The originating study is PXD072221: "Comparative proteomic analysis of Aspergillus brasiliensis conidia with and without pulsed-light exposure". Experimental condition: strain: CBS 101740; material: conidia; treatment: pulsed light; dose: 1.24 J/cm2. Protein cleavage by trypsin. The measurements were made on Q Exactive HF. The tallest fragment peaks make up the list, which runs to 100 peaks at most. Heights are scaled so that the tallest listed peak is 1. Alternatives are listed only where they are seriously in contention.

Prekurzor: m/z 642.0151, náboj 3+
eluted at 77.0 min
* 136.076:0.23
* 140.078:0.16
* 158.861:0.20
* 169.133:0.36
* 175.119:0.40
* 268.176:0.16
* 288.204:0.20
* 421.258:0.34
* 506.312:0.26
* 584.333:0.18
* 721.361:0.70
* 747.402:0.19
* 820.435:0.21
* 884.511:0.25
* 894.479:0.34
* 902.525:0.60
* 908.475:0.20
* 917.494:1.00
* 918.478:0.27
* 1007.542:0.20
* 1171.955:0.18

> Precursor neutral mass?
1923.023 Da. Working: subtract the proton mass 1.00728 from the m/z, then multiply by 3.

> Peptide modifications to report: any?
No modifications to list.

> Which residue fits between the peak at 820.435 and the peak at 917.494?
gap=97.059; residue=proline (P); residue mass=97.053

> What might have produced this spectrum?
GLADKVYFLPVNADFVR
Probability: 99%

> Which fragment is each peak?
175.119	y1
421.258	y3
721.361	y6
820.435	y7
917.494	y8
584.333	b6
747.402	b7
894.479	b8
1007.542	b9
136.076	Imm-Y

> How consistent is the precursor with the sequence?
The error is -1.0 ppm, given a calculated m/z of 642.0158.

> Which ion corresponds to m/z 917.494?
Assignment for m/z 917.494: y8, i.e. the last 8 residues (PVNADFVR), charge 1+.

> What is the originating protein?
Pyrimidine-specific carbamoyl phosphate synthase-aspartate carbamoyl transferase (ASPBRDRAFT_28713, A0A1L9UPP6), residues 534 to 550.